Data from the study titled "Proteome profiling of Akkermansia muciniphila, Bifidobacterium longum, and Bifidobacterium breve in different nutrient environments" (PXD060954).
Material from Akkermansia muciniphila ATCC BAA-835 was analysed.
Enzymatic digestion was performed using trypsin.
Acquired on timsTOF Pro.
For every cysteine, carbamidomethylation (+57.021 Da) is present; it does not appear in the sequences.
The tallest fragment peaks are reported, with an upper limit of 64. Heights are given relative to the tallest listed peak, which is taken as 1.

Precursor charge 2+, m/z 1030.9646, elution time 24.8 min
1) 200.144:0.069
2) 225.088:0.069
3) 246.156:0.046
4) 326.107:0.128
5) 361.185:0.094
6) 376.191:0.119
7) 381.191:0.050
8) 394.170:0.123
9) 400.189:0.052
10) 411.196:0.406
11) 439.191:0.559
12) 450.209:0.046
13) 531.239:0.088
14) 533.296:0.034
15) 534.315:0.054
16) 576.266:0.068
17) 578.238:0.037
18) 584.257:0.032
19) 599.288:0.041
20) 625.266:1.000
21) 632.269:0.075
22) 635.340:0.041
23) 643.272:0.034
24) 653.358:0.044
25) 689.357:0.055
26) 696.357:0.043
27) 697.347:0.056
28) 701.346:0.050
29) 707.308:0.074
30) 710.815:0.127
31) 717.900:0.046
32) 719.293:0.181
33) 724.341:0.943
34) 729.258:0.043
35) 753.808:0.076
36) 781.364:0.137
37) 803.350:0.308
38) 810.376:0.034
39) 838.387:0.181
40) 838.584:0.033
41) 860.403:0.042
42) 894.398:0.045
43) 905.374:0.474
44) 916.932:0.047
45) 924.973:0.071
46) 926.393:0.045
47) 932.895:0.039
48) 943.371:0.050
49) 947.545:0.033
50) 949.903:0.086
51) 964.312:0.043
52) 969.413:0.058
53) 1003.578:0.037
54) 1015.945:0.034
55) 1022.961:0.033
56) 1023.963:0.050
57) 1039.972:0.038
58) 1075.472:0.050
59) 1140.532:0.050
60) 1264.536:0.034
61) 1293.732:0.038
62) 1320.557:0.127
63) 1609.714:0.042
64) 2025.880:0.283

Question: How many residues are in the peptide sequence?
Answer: A total of 19 residues.

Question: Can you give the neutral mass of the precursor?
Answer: Result 2059.915 Da; calc: (m/z − 1.00728) × 2.

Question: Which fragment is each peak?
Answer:
246.156 y2 +AR
361.185 y3 +D
719.293 y6 +DDQ
905.374 y7 +W
1075.472 y9 +GI
632.269 y11^2 +GM
1320.557 y12 +G
803.350 y14^2 +WV
916.932 y16^2 +NI
326.107 b4-NH3
439.191 b5-NH3
625.266 b6-NH3
724.341 b7-NH3
781.364 b8-NH3
838.387 b9-NH3
969.413 b10-NH3

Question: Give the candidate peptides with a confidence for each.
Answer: GNGNIWVGGMGIWDDQDAR
Match probability: 98%

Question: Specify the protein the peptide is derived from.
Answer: Outer membrane autotransporter barrel domain protein (Amuc_0687, B2UPY9), residues 770 to 788.

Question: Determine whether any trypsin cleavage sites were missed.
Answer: None.

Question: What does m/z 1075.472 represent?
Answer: m/z 1075.472 corresponds to y9, i.e. the last 9 residues (GIWDDQDAR), charge 1+.

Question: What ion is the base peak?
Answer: m/z 625.266 = b6-NH3; the first 6 residues (GNGNIW), charge 1+ after loss of ammonia.